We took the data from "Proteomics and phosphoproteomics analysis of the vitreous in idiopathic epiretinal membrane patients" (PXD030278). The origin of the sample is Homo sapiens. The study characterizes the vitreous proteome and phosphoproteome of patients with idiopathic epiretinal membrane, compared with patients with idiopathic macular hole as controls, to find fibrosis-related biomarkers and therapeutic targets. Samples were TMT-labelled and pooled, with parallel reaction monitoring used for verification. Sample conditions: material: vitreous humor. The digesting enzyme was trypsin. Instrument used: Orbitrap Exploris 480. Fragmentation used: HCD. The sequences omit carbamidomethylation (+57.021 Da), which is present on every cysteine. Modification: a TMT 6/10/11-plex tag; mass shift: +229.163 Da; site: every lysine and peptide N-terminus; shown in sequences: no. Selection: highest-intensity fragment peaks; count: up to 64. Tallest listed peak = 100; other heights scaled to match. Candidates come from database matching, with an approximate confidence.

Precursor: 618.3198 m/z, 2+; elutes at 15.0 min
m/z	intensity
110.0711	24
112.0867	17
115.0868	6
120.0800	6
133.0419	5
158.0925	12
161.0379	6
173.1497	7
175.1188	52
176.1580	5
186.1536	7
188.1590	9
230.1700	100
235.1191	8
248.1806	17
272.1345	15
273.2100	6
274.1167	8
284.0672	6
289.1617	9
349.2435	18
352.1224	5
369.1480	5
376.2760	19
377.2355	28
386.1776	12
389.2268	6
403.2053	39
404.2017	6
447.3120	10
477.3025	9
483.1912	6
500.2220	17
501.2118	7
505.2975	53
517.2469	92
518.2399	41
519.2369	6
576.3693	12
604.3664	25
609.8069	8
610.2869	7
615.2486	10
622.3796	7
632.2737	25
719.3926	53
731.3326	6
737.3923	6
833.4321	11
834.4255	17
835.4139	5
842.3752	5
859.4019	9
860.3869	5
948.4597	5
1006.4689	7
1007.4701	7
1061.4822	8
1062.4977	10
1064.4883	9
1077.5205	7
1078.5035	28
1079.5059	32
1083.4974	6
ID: FQVDNNNR (99%)
Mods: only the fixed ones; Elemental formula: C49[13C]4H83N16[15N]O17; Error: -0.6 ppm; Share of listed intensity explained: 62%; Bonds covered: 7 of 7; Taxon: Homo sapiens
Ions assigned:
230.1700 → tag ion
517.2469 → y4+
505.2975 → b2+
719.3926 → b4+
175.1188 → y1+
403.2053 → y3+
377.2355 → b1+
604.3664 → b3+
632.2737 → y5+
349.2435 → a1+
500.2220 → y4-NH3+
112.0867 → imm(R-NH3)
272.1345 → y2-NH3+
576.3693 → a3+
386.1776 → y3-NH3+
158.0925 → y1-NH3+
833.4321 → b5+
615.2486 → y5-NH3+
289.1617 → y2+
859.4019 → y7+
477.3025 → a2+
609.8069 → parent-NH3++
120.0800 → imm(F)
842.3752 → y7-NH3+